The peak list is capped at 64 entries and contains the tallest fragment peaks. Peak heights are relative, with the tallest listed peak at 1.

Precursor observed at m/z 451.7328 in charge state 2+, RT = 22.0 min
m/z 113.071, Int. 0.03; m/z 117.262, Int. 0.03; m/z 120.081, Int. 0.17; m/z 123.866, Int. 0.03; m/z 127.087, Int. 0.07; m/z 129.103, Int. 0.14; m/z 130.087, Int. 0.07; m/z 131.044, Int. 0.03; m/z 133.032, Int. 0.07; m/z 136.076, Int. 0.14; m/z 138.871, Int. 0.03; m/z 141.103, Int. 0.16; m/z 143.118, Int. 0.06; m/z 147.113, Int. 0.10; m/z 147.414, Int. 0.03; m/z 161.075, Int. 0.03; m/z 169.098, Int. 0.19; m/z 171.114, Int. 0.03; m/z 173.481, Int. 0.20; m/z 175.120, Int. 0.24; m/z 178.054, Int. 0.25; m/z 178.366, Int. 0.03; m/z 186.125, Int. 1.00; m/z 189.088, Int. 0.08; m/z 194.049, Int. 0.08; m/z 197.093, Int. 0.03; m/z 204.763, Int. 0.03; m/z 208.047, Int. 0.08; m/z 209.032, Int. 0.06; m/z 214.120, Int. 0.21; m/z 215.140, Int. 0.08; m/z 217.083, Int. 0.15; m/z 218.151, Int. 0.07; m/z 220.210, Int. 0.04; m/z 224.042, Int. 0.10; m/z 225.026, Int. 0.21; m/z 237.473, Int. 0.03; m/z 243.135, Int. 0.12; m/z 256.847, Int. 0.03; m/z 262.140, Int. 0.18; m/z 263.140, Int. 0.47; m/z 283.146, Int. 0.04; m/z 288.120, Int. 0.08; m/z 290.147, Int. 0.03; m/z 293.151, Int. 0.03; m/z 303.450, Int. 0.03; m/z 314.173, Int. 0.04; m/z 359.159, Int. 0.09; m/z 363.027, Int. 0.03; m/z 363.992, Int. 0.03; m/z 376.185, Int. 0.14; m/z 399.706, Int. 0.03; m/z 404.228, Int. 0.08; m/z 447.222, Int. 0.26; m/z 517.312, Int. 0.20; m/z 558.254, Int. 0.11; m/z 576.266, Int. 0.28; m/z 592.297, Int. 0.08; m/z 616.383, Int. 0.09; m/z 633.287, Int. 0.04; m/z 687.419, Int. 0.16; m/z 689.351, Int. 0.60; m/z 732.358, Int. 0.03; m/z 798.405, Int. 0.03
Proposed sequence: NVLEANDK
Assignment confidence: 0.99
Modified residues: none
Formula: C37H63N11O15
Monoisotopic mass: 901.4505 Da
Matched intensity: 42%
Bonds covered: 6 of 7
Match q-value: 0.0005
From protein: Hydrogenase accessory protein HypB (hypB, Q729M1)
Residues: 8-15
Peaks accounted for: 186.125 a2; 689.351 y6; 576.266 y5; 447.222 y4; 214.120 b2; 262.140 y2; 376.185 y3; 129.103 y1-H2O; 558.254 y5-H2O; 147.113 y1; 359.159 y3-NH3; 130.087 y1-NH3; 314.173 internal LEA; 197.093 b2-NH3

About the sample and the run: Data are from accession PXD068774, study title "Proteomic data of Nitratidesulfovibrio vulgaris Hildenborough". Origin (species): Nitratidesulfovibrio vulgaris str. Hildenborough. The sample: strain: Hildenborough DSM 644; material: whole cell pellet; treatment: no sulfamethoxazole; dose: 0 µM; medium: hydrogen, acetate, sulfate; time: day 31, late stationary phase; extract: tryptic digest of crude extract. The protein sample was treated with trypsin for digestion. Precursors were fragmented using HCD; instrument: Orbitrap Fusion.